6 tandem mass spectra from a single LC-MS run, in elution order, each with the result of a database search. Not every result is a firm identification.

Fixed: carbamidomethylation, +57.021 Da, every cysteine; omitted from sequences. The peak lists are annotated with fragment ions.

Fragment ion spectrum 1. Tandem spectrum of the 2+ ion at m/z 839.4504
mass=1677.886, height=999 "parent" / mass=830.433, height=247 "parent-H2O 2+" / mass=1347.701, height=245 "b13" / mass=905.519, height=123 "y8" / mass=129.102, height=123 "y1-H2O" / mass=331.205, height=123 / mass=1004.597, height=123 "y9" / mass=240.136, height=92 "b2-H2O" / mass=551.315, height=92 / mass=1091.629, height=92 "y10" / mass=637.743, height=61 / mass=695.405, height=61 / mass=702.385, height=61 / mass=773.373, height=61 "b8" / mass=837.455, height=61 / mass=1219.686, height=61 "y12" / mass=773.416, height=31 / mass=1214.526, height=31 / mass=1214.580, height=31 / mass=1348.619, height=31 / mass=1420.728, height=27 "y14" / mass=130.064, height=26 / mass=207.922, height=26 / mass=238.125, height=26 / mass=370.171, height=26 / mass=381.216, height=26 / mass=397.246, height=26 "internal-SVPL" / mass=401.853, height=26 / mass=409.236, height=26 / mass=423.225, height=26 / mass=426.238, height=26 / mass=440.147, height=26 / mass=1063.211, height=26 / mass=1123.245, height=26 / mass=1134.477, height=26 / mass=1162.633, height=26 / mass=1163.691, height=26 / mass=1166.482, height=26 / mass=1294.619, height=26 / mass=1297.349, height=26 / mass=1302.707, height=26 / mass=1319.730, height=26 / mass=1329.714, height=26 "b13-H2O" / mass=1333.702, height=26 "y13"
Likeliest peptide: EKSNGASVPLNIHPSK
Estimated confidence: 70%
Next best: EKSNGASVPINIHPSK, probability 20%

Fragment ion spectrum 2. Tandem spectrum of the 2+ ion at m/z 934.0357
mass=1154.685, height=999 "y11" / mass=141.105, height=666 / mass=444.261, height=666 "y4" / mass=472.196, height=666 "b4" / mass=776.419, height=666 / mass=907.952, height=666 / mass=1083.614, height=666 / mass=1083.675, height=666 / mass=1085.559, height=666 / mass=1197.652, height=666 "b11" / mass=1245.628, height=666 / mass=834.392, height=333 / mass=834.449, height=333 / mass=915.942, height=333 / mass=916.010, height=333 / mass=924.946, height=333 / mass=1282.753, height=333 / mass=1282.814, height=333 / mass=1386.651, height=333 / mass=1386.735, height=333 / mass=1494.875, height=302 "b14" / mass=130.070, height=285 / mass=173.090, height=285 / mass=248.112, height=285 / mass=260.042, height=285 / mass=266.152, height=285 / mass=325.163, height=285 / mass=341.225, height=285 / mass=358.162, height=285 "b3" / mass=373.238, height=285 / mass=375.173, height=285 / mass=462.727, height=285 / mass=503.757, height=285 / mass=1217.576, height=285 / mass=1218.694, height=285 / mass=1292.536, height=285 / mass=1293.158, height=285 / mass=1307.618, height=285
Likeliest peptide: IDENLKATQALILAPTR
Estimated confidence: 90%
Calculated mass: 1866.0575 Da
Matched intensity: 23%
Bonds covered: 6 of 16

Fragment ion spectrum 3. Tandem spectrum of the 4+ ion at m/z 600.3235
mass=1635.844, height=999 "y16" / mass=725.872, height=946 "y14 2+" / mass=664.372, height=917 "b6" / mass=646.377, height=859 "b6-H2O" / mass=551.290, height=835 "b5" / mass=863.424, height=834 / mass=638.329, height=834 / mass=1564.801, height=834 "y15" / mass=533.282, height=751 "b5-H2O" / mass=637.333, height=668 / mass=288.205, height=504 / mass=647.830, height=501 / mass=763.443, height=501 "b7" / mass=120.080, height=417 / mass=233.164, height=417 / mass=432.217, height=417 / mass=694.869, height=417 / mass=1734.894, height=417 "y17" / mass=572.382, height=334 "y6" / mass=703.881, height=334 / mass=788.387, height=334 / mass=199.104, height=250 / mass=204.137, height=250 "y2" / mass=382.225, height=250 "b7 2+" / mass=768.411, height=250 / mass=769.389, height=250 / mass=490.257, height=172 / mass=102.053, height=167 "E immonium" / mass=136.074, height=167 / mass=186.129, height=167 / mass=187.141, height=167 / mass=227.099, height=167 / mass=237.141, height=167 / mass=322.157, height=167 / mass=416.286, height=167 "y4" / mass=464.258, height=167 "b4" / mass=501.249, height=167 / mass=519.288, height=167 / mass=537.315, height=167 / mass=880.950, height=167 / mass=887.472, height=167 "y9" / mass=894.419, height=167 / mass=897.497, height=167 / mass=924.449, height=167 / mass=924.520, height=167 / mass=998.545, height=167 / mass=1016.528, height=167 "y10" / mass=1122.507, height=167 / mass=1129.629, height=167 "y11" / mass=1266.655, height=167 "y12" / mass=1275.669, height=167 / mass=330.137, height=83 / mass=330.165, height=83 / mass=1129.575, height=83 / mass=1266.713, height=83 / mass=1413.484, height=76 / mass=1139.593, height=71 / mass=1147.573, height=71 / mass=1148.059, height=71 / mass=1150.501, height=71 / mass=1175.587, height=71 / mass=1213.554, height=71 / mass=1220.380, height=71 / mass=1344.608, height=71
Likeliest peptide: HVNLSIVANPSHLEAEDGVVLGK
Estimated confidence: 50%
Next best: HVNLSLVANPSHLEAEDGVVLGK, probability 50%

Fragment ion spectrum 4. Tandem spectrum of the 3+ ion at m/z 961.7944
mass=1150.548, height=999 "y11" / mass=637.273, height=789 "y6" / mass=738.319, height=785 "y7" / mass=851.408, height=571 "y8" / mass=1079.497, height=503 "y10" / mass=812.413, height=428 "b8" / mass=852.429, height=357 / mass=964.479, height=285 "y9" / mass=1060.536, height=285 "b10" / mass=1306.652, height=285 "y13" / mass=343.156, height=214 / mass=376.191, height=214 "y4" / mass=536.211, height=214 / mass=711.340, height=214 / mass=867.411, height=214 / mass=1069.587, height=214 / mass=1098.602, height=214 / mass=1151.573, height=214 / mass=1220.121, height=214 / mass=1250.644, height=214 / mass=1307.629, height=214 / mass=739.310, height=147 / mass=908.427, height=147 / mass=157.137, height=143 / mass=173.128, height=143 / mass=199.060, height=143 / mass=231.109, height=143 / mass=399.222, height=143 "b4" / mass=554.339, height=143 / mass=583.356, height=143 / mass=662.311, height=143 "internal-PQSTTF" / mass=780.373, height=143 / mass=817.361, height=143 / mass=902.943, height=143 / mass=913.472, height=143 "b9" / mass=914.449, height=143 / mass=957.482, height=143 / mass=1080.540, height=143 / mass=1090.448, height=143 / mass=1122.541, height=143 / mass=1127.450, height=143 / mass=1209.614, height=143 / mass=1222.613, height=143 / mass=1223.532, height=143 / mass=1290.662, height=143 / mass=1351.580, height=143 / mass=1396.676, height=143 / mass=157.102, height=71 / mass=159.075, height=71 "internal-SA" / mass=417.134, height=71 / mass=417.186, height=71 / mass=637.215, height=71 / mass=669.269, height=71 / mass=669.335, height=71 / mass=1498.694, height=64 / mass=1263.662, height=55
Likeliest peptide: ALVDPQSTTFTEESAGVADLITTCSGGR
Estimated confidence: 90%
Calculated mass: 2882.3604 Da
Matched intensity: 47%
Bonds covered: 12 of 27

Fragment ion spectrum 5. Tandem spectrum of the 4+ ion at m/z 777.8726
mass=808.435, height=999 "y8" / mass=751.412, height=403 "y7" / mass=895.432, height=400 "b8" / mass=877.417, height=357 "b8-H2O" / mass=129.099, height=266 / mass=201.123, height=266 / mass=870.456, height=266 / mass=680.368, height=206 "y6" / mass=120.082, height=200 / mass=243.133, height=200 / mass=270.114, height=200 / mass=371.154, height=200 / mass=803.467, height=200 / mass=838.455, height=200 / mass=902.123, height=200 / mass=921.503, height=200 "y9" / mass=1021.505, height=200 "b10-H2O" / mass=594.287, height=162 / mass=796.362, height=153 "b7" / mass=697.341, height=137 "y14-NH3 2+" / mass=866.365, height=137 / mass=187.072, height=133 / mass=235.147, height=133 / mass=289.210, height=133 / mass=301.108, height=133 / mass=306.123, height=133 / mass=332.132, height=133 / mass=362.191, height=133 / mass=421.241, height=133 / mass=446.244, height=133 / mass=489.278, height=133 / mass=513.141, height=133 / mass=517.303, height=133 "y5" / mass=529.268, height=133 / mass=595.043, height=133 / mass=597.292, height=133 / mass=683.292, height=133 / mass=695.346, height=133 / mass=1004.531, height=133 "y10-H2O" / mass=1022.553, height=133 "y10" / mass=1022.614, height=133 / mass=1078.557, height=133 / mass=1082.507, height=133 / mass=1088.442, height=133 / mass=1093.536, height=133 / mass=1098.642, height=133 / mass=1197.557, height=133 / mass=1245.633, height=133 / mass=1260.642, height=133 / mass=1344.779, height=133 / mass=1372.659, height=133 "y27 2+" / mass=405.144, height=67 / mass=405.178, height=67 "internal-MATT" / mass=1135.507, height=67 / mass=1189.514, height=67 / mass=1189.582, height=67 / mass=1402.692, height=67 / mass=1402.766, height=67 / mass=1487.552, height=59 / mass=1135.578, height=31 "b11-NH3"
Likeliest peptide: HLNICGTVGSIDNDMATTDATIGAYSALAR
Estimated confidence: 90%
Calculated mass: 3107.4652 Da
Matched intensity: 36%
Bonds covered: 9 of 29

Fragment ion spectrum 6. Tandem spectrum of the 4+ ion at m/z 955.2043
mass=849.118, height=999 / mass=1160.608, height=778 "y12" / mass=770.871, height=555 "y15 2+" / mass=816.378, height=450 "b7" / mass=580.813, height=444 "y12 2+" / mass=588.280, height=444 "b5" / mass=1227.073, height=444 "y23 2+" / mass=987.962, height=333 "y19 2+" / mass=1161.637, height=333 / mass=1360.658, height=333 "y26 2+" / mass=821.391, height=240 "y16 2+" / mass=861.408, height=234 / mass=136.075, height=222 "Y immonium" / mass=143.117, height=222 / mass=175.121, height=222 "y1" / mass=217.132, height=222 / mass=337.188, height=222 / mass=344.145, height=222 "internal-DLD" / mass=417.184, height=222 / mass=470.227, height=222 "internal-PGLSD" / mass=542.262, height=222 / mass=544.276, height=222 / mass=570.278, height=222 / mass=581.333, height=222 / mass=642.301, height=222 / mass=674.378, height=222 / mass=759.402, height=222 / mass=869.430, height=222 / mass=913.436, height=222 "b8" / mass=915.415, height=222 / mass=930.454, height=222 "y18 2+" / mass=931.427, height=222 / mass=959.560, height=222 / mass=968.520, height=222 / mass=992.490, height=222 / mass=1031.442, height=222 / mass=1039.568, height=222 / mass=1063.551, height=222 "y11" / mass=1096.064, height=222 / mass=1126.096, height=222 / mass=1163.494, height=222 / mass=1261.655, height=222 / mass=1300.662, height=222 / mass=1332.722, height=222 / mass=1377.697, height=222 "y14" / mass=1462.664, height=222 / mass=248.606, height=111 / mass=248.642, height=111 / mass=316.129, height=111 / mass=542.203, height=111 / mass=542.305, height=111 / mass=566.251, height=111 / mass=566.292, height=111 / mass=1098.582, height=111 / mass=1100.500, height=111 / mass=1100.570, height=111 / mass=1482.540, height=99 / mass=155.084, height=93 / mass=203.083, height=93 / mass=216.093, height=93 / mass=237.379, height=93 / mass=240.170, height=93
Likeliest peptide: MIDLDIDPNAPGLSDYIDAFTYGCPPHAGGGIGLER
Estimated confidence: 90%
Calculated mass: 3816.7764 Da
Matched intensity: 39%
Bonds covered: 13 of 35

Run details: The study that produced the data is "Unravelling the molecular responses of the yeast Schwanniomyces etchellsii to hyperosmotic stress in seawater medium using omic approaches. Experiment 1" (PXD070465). Sample conditions: organism: Schwanniomyces etchellsii; strain: CECT 11406; material: yeast cells. The peptides result from digestion with trypsin. Instrument: TripleTOF 6600+.